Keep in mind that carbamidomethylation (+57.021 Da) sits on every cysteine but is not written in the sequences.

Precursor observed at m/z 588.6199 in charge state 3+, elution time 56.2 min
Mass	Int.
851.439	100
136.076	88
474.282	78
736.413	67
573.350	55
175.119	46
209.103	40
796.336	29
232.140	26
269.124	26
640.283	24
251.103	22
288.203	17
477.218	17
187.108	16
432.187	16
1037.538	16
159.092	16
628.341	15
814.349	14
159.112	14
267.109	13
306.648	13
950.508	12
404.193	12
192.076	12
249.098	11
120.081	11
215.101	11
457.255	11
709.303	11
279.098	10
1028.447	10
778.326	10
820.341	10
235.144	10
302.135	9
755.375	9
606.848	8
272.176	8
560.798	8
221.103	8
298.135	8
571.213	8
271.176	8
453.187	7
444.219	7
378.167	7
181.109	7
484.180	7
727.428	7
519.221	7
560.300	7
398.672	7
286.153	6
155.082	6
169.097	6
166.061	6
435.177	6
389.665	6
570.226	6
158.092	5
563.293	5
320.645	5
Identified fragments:
175.119,y_1
288.203,y_2
474.282,y_3
573.350,y_4
736.413,y_5
851.439,y_6
950.508,y_7
1037.538,y_8
209.103,b_2
477.218,b_5
640.283,b_6
320.645,b_6^2+
814.349,b_8
1028.447,b_10
158.092,y_1-17
271.176,y_2-17
457.255,y_3-17
709.303,b_7-18
796.336,b_8-18
398.672,b_8-18^2+
181.109,a_2
155.082,internal-PG
159.112,internal-SV-28
169.097,internal-SV-18
187.108,internal-SV
215.101,internal-VD
251.103,internal-YS
269.124,internal-PGN
279.098,internal-DY
286.153,internal-VW
302.135,internal-SVD
378.167,internal-VDY
432.187,internal-PGNY
519.221,internal-PGNYS
136.076,immonium Y
159.092,immonium W
Candidate: AHPGNYSSVDYVWLR
Posterior probability: 0.99
Mods: none | Calculated mass: 1762.8427 Da | Mass error: -2.7 ppm | Explained intensity: 76% | Cleavages seen: 11 of 14 | Protein match: Putative diacyglycerol O-acyltransferase Rv3087 (Rv3087, P9WKB1) | Location: 306-320 | Taxon: Mycobacterium tuberculosis

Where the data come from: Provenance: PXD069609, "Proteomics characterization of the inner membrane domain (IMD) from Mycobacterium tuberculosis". The origin of the sample is Mycobacterium tuberculosis TBR27. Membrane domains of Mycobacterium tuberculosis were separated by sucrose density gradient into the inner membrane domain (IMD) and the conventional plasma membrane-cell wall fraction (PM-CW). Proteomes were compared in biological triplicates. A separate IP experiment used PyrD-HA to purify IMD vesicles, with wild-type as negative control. The protein sample was treated with trypsin for digestion. For these measurements the instrument was Q Exactive.